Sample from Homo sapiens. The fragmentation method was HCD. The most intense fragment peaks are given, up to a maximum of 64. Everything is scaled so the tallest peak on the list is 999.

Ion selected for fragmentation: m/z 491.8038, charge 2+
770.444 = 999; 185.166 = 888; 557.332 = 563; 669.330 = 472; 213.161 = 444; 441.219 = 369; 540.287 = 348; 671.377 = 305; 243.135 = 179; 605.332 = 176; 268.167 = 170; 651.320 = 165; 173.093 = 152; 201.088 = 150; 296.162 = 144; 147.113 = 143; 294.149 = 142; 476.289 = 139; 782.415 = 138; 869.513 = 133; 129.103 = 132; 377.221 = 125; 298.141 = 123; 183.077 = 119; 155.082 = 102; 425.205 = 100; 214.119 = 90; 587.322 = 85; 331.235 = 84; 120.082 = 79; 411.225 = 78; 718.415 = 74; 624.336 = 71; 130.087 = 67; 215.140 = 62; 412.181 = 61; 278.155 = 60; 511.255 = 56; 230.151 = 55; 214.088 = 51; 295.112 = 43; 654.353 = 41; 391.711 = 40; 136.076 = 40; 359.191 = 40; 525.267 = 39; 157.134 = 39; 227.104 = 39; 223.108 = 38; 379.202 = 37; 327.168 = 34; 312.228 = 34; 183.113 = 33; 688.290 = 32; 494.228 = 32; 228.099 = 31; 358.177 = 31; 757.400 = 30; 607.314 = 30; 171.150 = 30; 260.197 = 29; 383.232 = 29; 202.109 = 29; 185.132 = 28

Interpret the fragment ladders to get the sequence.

The precursor is at m/z 491.8038, its charge is 2+, and its neutral mass is 981.593 Da.

Take water plus a proton (19.018) as the start and read the y series from the C-terminus:
y1 147.113: +128.095 = K
y2 260.197: +113.084 = L/I
y3 331.235: +71.038 = A
y5 557.332: +226.097 = a gap (could be E + P, in either order)
y6 671.377: +114.045 = N
y7 770.444: +99.067 = V
y8 869.513: +99.069 = V
The whole peptide (MH+) lies 113.09 above the last y ion, matching L/I

Beginning at a proton (1.007), read the b ions from the N-terminus:
b2 213.161: +212.154 = a gap (could be L/I + V, in either order)
b3 312.228: +99.067 = V

Result: LVVN[226.097]ALK, incomplete where a mass is shown. Each L may be isoleucine.

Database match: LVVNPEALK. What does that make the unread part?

226.097 = PE (calculated 226.095)
Peptide mass: 981.586 Da (calculated).

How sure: 99%
Peak annotations:
y1-H2O	129.10
y1-NH3	130.09
y1	147.11
int EA-CO	173.09
int EA-H2O	183.08
a2	185.17
int EA	201.09
b2	213.16
int VN	214.12
int PE	227.10
y2	260.20
int PEA	298.14
b3	312.23
y3	331.24
int PEAL	411.23
int NPEA	412.18
y5	557.33
y6-NH3	654.35
y6	671.38
y7	770.44
y8	869.51
Probable second peptide in the scan: DSEREAIEVFM(+15.99)K (3+), giving y2 294.15, y3 441.22, y4 540.29, y5 669.33, b6 688.29, y6 782.42